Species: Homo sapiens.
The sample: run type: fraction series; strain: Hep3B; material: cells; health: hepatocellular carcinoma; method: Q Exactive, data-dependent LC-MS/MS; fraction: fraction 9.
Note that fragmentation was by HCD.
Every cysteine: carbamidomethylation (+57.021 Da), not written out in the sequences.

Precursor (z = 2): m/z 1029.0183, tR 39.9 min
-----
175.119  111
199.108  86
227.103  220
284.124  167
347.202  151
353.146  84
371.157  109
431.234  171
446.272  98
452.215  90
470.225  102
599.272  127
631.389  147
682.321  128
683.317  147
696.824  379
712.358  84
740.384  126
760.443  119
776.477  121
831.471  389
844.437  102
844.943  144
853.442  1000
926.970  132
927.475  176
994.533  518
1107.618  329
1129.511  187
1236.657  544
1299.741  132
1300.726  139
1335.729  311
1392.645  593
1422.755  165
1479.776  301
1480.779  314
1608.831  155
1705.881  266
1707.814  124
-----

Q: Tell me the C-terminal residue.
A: The residue is glycine (G).

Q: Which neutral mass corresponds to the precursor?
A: First m/z − 1.00728, then × 2: 2056.022 Da.

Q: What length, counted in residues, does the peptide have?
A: Its length is 19 residues.

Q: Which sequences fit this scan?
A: FGFPEGSVELYAEKVATRG
Estimated probability: 99%

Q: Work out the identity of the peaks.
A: 853.442 -> y16 2+; 1236.657 -> y11; 994.533 -> y9; 831.471 -> y8; 1107.618 -> y10; 1480.779 -> y14 iso1; 1335.729 -> y12; 1479.776 -> y14; 1705.881 -> y16; 227.103 -> PE internal; 927.475 -> y17 2+ iso1; 284.124 -> PEG internal; 1422.755 -> y13; 1608.831 -> y15; 631.389 -> y6; 844.943 -> y16-H2O 2+ iso1; 926.970 -> y17 2+; 599.272 -> PEGSVE internal; 1707.814 -> b16-NH3; 371.157 -> PEGS internal; 844.437 -> y16-H2O 2+; 470.225 -> PEGSV internal; 199.108 -> PE-CO internal

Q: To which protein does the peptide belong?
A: Small ribosomal subunit protein uS3 (RPS3, P23396), residues 77 to 95.

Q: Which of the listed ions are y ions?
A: y6, y8, y9, y10, y11, y12, y13, y14, y15, y16 and y17.

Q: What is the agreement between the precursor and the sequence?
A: Theory gives m/z 1029.0206; the error is then -2.2 ppm.

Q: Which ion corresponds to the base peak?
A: The peak at m/z 853.442 is the ion y16 2+, which here means the last 16 residues (PEGSVELYAEKVATRG), charge 2+.